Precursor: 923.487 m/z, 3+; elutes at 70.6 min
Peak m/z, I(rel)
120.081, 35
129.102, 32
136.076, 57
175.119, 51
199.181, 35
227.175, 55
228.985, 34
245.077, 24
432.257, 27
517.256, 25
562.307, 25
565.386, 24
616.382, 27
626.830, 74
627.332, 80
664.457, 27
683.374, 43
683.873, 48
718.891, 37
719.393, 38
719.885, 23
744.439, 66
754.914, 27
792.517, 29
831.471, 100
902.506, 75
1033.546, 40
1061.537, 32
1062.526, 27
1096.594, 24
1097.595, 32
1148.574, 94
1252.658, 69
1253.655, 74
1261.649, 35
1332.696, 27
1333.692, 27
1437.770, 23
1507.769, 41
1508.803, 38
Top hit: RPIVVVQSEDELAAIN[Deamidated]MASGAALTGVR
Conf.: secure, 98%
Mods: deamidation on N16; Molecular formula: C118H202N34O40S; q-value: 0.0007; Observed mass: 2767.439 Da; Order taken from the database: R1-V5, S8-D10, G20-A21, A22-L23, T24-V26
Identified fragments: 175.12 is y1; 245.08 is int. ED; 432.26 is y4; 562.31 is b10^2+; 565.39 is b5; 616.38 is y6; 626.83 is b11^2+; 627.33 is b11^2+ M+1; 664.46 is b6; 683.37 is b12^2+; 683.87 is b12^2+ M+1; 718.89 is b13^2+; 719.39 is b13^2+ M+1; 744.44 is y8; 792.52 is b7; 831.47 is y9; 902.51 is y10; 1033.55 is y11; 1148.57 is y12; 1252.66 is b11; 1253.66 is b11 M+1; 1261.65 is y13; 1332.70 is y14; 1333.69 is y14 M+1

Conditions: Sample details: organism: Metallosphaera javensis; material: whole cells; treatment: none (host monoculture). Proteins were digested with trypsin. The peptide ions were fragmented by HCD; the mass spectrometer was Orbitrap Exploris 480.